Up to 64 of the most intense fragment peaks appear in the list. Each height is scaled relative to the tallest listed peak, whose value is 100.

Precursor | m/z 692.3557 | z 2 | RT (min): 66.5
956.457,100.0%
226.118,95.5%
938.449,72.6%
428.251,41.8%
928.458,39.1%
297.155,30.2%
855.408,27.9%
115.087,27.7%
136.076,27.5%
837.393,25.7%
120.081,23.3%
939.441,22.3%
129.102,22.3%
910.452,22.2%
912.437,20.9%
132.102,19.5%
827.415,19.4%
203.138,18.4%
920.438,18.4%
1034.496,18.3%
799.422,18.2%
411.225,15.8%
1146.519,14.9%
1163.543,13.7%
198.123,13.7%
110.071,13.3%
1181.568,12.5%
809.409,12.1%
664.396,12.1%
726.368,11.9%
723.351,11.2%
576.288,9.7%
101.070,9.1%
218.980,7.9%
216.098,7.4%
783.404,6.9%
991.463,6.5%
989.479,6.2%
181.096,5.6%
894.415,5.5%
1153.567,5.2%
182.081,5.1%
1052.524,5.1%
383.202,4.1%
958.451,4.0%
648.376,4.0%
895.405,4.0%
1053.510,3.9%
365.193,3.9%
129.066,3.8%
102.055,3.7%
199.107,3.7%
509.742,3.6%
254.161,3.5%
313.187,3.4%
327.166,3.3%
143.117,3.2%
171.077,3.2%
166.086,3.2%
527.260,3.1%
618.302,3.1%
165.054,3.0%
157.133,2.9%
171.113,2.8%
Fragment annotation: 132.102 = y1; 203.138 = y2; 428.251 = y4; 383.202 = b3; 855.408 = b7; 956.457 = b8; 1053.510 = b9; 527.260 = b9++; 1181.568 = b10; 313.187 = y3-H2O; 411.225 = y4-NH3; 365.193 = b3-H2O; 576.288 = b5-H2O; 723.351 = b6-H2O; 837.393 = b7-H2O; 938.449 = b8-H2O; 102.055 = a1; 199.107 = a2; 827.415 = a7; 928.458 = a8; 1153.567 = a10; 198.123 = internal-PQ-CO; 216.098 = internal-NT; 226.118 = internal-PQ; 254.161 = internal-PR; 297.155 = internal-PQA; 327.166 = internal-TPQ; 726.368 = internal-PRPNFN; 101.070 = imm(Q); 120.081 = imm(F)
Likeliest peptide: EPRPNFNTPQAL (confidence 99%)
PTMs: none
Error: +1.9 ppm
Cleavages seen: 6 of 11
From protein: GON-4-like protein (GON4L, Q3T8J9)
Protein positions: 619-630
Taxon: Homo sapiens
Observed mass: 1382.697 Da

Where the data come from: Sample organism: Homo sapiens. Sample details: extract: MHC class I immunoprecipitated peptides. Sample preparation did not include digestion with a protease. Mass spectrometer used: orbitrap.